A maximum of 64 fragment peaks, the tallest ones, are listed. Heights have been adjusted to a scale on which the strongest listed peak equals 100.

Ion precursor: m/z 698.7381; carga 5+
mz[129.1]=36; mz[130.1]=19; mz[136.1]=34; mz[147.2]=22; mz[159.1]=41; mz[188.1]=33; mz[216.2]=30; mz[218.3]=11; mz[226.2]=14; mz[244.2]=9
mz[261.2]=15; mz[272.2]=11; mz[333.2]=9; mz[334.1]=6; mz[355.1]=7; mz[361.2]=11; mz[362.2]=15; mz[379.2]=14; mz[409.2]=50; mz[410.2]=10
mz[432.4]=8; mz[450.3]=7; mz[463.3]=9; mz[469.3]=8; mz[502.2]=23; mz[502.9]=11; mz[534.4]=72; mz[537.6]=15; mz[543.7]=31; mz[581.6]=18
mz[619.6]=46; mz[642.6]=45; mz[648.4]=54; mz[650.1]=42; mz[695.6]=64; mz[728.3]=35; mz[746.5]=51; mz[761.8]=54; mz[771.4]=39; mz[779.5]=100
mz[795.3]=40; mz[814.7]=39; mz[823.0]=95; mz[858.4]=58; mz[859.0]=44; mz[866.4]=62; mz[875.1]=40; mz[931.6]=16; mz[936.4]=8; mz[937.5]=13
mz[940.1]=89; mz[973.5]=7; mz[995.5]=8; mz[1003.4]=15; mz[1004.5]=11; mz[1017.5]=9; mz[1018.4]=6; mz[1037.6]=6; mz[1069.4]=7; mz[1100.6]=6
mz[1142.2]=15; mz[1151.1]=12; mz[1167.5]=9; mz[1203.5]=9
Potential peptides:
- RHDPDEADRALQSHLNSVSATWHAFGQTTNK, 0.99
Precursor error: -0.8 ppm
Share of listed intensity explained: 36%
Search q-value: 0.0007
Measured neutral mass: 3488.654 Da
Peak identities: a1+ or y1-H2O+ = 129.1, y1+ = 147.2, imm(W) = 159.1, y2-NH3+ = 244.2, y2+ = 261.2, y3+ = 362.2, b3+ = 409.2, b3+ M+1 = 410.2, y4+ = 463.3, y9++ = 502.2, b15+++ = 581.6, b16+++ = 619.6, y6+ = 648.4, b13++ = 746.5, y7+ = 795.3, y8+ = 866.4, y16++ = 875.1, y17++ = 931.6, b8+ = 936.4, y27+++ = 995.5, y9+ = 1003.4, y9+ M+1 = 1004.5, b20++ = 1100.6, b21-H2O++ = 1142.2, b21++ = 1151.1

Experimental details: The digestion used trypsin. Note that the data were acquired on Orbitrap Fusion with HCD fragmentation. Fragment tolerance: 0.5 m/z.